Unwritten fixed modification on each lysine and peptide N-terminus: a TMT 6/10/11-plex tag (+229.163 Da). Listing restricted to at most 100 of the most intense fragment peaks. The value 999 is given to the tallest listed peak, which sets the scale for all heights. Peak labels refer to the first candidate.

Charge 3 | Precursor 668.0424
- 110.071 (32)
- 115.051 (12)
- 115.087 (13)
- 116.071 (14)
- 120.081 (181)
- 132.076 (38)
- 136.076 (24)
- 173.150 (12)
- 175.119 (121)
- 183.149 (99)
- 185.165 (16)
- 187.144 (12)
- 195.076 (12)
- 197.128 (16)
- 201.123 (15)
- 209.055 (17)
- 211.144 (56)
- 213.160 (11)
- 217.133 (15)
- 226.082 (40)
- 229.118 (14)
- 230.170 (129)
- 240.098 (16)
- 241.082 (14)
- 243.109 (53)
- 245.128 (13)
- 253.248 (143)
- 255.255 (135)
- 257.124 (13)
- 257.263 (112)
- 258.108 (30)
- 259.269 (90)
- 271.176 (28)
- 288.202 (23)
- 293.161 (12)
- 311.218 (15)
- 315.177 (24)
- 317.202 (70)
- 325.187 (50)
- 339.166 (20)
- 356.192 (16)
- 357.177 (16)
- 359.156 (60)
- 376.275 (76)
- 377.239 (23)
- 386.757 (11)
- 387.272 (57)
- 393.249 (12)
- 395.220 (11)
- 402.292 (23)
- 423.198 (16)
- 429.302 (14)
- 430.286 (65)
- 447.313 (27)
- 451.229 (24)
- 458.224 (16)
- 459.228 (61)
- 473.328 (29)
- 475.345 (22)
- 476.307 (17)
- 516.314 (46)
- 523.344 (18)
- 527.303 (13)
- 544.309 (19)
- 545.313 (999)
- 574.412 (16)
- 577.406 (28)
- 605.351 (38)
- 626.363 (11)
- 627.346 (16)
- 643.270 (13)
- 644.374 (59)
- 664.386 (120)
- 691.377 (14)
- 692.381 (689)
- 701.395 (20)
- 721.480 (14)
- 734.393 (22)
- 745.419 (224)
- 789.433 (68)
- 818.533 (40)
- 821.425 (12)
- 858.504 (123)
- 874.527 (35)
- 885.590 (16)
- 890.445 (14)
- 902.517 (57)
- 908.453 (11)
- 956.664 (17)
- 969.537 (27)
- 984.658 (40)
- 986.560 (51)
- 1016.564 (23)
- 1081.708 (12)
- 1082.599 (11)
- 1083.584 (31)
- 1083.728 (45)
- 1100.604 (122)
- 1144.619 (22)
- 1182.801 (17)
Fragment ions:
- 545.31: b3
- 692.38: b4
- 745.42: y6
- 120.08: F immonium
- 230.17: whole tag
- 858.50: y7
- 1100.60: y9
- 175.12: y1
- 664.39: a4
- 183.15: int. PI-CO
- 317.20: b1
- 789.43: b5
- 430.29: b2
- 359.16: int. TQE
- 644.37: y5
- 387.27: y3
- 902.52: b6
- 211.14: int. PI
- 243.11: int. NQ
- 986.56: y8
- 325.19: int. PIN
- 516.31: y4
- 874.53: a6
- 1083.58: y9-NH3
- 258.11: int. QE
- 271.18: y2-NH3
- 969.54: y8-NH3
- 288.20: y2
- 402.29: a2
- 1016.56: b7
- 1144.62: b8
- 339.17: int. QEV-H2O
- 356.19: int. INQ
- 458.22: int. TQEV
- 627.35: y5-NH3
- 185.17: int. VL-CO
- 357.18: int. QEV
- 240.10: int. QE-H2O
- 217.13: int. FP-CO
- 201.12: int. LD-CO
- 229.12: int. LD
- 245.13: int. FP
- 527.30: b3-H2O
- 626.36: y5-H2O
- 213.16: int. VL
- 1082.60: y9-H2O
Peptide: SLDFPINQLTQEVLR (confidence 99%)
Formula: C87[13C]4H149N22[15N]O27 | Protein: Anamorsin homolog (KIW84_073998, A0A9D4ZWA8) | Location: 68-82 | Neutral mass: 2001.105 Da | Stretches of unproven order: none

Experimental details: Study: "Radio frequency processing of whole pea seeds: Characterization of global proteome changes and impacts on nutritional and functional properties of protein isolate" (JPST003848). The sample was taken from Lathyrus oleraceus subsp. oleraceus. Sample details: material: seed protein isolate. The proteins underwent trypsin digestion. Note that the instrument was Q Exactive.